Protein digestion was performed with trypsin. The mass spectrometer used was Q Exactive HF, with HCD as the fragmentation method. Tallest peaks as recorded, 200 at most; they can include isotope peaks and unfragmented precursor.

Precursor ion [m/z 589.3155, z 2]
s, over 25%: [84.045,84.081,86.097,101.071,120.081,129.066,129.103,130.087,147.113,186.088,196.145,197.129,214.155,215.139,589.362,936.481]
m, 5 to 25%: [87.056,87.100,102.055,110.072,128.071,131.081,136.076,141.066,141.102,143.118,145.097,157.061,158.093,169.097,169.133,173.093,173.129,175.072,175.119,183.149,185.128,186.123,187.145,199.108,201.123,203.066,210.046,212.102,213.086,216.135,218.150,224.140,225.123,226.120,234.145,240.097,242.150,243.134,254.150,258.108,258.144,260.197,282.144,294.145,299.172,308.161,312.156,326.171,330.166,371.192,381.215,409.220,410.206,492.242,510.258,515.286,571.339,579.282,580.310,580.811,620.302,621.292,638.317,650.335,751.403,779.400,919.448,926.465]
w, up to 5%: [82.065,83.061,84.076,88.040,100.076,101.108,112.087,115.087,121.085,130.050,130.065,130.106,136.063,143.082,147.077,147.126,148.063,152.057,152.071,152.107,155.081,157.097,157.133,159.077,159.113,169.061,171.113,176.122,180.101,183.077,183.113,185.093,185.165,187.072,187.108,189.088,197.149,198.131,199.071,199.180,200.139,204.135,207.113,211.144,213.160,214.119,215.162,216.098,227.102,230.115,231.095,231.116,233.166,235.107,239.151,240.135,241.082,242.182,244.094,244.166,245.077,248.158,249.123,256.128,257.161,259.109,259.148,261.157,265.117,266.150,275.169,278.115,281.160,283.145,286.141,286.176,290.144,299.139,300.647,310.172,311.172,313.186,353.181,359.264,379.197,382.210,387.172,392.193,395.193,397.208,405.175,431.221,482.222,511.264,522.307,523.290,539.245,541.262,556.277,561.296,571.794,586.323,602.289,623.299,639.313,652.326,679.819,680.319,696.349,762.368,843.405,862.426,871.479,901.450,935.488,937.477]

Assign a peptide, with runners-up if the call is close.
QIGQLQEFSK (99%)

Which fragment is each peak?
86.097 imm(L/I) | 214.155 a2 | 129.103 y1-H2O | 147.113 y1 | 120.081 imm(F) | 84.081 imm(K-NH3) | 186.088 GQ internal | 101.071 a1 | 84.045 imm(E-H2O) | 936.481 y8 | 130.087 y1-NH3 | 234.145 y2 | 299.172 b3 | 102.055 imm(E) | 381.215 y3 | 751.403 y6 | 225.123 b2-NH3 | 242.150 b2 | 510.258 y4 | 638.317 y5 | 580.310 precursor-H2O^2 | 224.140 b2-H2O | 621.292 y5-NH3 | 410.206 b4-NH3 | 258.108 QE internal | 143.118 IG-CO internal | 779.400 b7-H2O | 216.135 y2-H2O | 371.192 LQE internal | 492.242 y4-H2O | 620.302 y5-H2O | 919.448 y8-NH3 | 87.100 imm(L/I) isotope | 158.093 GQ-CO internal | 282.144 b3-NH3 | 580.811 precursor-H2O^2 isotope | 409.220 b4-H2O | 240.097 QE-H2O internal | 171.113 IG internal | 230.115 QE-CO internal | 281.160 b3-H2O | 523.290 b5-NH3 | 937.477 y8 isotope | 862.426 y7-NH3 | 405.175 QEF internal | 121.085 imm(F) isotope | 522.307 b5-H2O | 353.181 LQE-H2O internal | 207.113 FS-CO internal | 101.108 imm(K) | 235.107 FS internal | 259.109 QE internal isotope | 511.264 y4 isotope

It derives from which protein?
Putative syntaxin-5 (syx-5, Q20797, Caenorhabditis elegans), residues 201 to 210.

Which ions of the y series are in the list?
y1, y2, y3, y4, y5, y6 and y8.

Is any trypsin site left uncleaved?
No missed cleavages.